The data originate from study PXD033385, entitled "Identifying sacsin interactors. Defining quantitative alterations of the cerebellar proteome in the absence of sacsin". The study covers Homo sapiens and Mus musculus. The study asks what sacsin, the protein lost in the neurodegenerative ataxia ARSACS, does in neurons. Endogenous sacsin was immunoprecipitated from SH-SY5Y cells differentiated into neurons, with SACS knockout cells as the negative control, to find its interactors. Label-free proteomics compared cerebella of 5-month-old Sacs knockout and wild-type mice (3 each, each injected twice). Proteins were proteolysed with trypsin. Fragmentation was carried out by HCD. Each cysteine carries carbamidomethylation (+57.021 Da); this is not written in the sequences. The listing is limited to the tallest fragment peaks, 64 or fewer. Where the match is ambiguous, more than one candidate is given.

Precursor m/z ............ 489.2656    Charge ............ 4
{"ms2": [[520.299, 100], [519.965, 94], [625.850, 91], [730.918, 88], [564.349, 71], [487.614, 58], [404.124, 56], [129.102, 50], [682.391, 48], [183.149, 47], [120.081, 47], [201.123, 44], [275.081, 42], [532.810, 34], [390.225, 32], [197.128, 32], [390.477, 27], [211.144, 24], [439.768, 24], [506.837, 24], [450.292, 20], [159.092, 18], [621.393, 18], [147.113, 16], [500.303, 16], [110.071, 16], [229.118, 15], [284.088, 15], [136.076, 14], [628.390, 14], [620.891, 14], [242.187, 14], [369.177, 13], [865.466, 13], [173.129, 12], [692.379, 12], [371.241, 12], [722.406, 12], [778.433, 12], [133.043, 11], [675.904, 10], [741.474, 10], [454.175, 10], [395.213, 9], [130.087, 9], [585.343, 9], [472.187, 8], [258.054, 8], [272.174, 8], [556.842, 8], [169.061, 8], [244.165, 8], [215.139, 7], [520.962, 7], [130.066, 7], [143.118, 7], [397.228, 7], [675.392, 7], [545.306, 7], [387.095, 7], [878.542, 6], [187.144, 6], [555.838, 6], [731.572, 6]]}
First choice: [-18.0106]-EGDLPPLWWHIVTRPR
Assignment confidence: moderate, 70%
Lower-ranked matches: -
Measured neutral mass: 1953.033 Da
Marked peaks: [(520.299, "y12+++ 13C"), (519.965, "y12+++"), (625.850, "y9++"), (730.918, "y11++"), (487.614, "y11+++"), (682.391, "y10++"), (532.810, "y8++"), (439.768, "y7++"), (159.092, "immonium W"), (110.071, "immonium H"), (284.088, "b3+"), (628.390, "y5+"), (371.241, "y6++"), (722.406, "y11-NH3++"), (741.474, "y6+"), (272.174, "y2+"), (169.061, "b2+")]